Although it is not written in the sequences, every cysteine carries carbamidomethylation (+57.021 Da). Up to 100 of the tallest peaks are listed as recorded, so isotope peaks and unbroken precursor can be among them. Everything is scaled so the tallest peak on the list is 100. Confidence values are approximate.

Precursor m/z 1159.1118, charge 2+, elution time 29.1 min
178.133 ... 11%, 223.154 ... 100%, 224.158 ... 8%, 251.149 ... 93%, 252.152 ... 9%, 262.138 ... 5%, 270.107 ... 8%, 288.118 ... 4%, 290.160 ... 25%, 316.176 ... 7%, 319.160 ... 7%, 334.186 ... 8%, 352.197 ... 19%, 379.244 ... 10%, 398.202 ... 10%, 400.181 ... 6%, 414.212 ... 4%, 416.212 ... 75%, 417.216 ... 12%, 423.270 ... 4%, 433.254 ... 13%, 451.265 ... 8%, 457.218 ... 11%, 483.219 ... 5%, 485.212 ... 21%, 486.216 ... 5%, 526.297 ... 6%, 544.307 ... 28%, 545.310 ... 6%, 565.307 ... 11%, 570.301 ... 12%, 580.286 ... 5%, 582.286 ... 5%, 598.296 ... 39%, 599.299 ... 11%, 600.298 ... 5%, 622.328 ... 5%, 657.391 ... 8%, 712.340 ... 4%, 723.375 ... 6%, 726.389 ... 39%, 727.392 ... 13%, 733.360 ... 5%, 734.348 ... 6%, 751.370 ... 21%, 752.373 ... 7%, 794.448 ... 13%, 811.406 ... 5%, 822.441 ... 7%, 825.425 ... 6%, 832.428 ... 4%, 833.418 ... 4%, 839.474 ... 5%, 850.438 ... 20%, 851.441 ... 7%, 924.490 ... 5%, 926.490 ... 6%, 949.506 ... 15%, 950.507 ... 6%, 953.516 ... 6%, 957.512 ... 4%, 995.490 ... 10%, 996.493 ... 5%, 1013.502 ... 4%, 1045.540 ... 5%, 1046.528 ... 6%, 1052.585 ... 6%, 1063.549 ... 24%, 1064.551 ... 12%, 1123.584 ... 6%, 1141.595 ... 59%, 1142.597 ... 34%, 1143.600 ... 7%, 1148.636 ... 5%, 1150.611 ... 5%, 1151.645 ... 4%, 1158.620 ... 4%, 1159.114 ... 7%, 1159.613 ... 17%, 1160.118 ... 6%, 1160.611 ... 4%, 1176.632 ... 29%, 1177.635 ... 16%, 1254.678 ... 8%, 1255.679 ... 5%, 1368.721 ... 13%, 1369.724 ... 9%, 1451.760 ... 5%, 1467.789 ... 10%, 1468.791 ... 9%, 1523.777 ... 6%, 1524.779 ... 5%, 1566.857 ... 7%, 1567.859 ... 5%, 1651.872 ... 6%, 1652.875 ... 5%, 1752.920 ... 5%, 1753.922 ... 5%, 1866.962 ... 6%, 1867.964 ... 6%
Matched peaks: 262.14 = y2 +DK, 319.16 = y3 +G, 416.21 = y4 +P, 544.31 = y5 +K, 657.39 = y6 +L, 794.45 = y7 +H, 957.51 = y8 +Y, 1141.60 = y10 +PS, 1254.68 = y11 +I, 1368.72 = y12 +N, 1467.79 = y13 +V, 1566.86 = y14 +V, 1752.92 = y16 +GE, 1866.96 = y17 +N, 251.15 = b2 +HI, 352.20 = b3 +T, 451.27 = b4 +V, 565.31 = b5 +N, 622.33 = b6 +G, 751.37 = b7 +E, 850.44 = b8 +V, 949.51 = b9 +V, 1063.55 = b10 +N, 1176.63 = b11 +I, 1523.78 = b14 +PSY, 398.20 = y4-H2O, 526.30 = y5-H2O, 1123.58 = y10-H2O, 334.19 = b3-H2O, 433.25 = b4-H2O, 733.36 = b7-H2O, 734.35 = b7-NH3, 832.43 = b8-H2O, 833.42 = b8-NH3, 1045.54 = b10-H2O, 1046.53 = b10-NH3, 223.15 = a2, 423.27 = a4, 723.38 = a7, 822.44 = a8, 1148.64 = a11, 1150.61 = prec-NH3++, 1159.11 = prec++, 270.11 = int PGD, 379.24 = int HLK, 400.18 = int VNGE, 414.21 = int YHL, 485.21 = int PSYH, 598.30 = int PSYHL, 726.39 = int PSYHLK, 224.16 = a2 iso1, 252.15 = b2 iso1, 417.22 = y4 iso1, 486.22 = int PSYH iso1, 545.31 = y5 iso1, 599.30 = int PSYHL iso1, 600.30 = int PSYHL iso2, 727.39 = int PSYHLK iso1, 752.37 = b7 iso1, 851.44 = b8 iso1, 950.51 = b9 iso1, 1064.55 = b10 iso1, 1142.60 = y10 iso1, 1143.60 = y10 iso2, 1159.61 = prec++ iso1, 1160.12 = prec++ iso2, 1160.61 = prec++ iso3, 1177.64 = b11 iso1, 1255.68 = y11 iso1, 1369.72 = y12 iso1, 1468.79 = y13 iso1, 1524.78 = b14 iso1, 1567.86 = y14 iso1, 1753.92 = y16 iso1, 1867.96 = y17 iso1
Best candidate: HITVNGEVVNIPSYHLKPGDK
Posterior probability: 99%
Modifications: none | Theoretical neutral mass: 2316.2226 Da | Bond coverage: 17 of 20 | From protein: Small ribosomal subunit protein uS4 (rpsD, A5FN16) | Species: Flavobacterium johnsoniae | Neutral mass: 2316.209 Da | Order taken from the database: H1-I2, P12-S13, D20-K21

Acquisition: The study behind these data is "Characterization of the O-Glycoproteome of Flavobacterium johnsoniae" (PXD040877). The origin of the sample is Flavobacterium johnsoniae UW101. Sample details: strain: UW101; material: soluble fraction; extract: SDS-PAGE gel bands, trypsin digest. The proteins were cleaved with trypsin. Measured on Orbitrap Fusion Lumos.